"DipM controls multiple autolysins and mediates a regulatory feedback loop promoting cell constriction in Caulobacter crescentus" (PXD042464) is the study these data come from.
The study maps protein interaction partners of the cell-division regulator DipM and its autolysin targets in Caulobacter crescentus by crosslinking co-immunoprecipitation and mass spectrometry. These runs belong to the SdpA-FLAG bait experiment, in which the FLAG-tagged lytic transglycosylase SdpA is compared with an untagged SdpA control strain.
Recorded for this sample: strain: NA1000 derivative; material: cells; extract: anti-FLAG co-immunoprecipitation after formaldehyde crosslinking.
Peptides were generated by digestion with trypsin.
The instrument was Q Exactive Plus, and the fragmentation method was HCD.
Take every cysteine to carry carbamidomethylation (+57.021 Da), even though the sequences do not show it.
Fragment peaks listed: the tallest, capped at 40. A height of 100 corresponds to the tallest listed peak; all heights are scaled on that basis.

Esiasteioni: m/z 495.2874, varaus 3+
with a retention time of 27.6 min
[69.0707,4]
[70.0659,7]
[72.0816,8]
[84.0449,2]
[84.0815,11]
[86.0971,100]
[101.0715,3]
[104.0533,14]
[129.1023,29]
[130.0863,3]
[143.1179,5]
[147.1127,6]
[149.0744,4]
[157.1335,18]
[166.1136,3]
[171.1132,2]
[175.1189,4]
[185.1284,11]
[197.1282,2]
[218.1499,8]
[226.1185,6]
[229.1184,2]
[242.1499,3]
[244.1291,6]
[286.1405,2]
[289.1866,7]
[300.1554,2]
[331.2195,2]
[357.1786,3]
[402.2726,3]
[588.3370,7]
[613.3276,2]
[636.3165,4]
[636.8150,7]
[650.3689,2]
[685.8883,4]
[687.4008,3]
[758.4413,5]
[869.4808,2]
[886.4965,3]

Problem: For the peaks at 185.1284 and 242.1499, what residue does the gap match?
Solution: Difference 57.0215, in line with glycine (G) (residue mass 57.0215).

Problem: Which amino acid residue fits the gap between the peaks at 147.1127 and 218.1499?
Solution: The separation is 71.0372, consistent with alanine (A) at residue mass 71.0371.

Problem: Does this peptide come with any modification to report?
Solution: No, there is none to report.

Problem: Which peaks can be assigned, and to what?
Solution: {"imm(L/I)": 86.0971, "y1-H2O+": 129.1023, "a2+": 157.1335, "imm(K-NH3)": 84.0815, "b2+": 185.1284, "imm(V)": 72.0816, "y2+": 218.1499, "y6+": 588.3370, "y3+": 289.1866, "y1+": 147.1127, "internal DK": 244.1291, "internal GI-CO": 143.1179, "y8+": 758.4413, "y14++": 685.8883, "b3+": 242.1499, "y1-NH3+": 130.0863, "y9+": 886.4965, "y4+": 402.2726, "internal AGID": 357.1786, "imm(Q)": 101.0715, "y7+": 687.4008, "y13++": 650.3689, "y9-NH3+": 869.4808, "internal GI": 171.1132, "internal GID": 286.1405, "internal ID": 229.1184, "internal GEI": 300.1554, "imm(E-H2O)": 84.0449}

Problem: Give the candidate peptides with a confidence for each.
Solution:
  IAGIDKQAVGEIAAK [99%]

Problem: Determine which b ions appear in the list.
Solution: b2 and b3.

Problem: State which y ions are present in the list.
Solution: y1, y2, y3, y4, y6, y7, y8, y9, y13 and y14.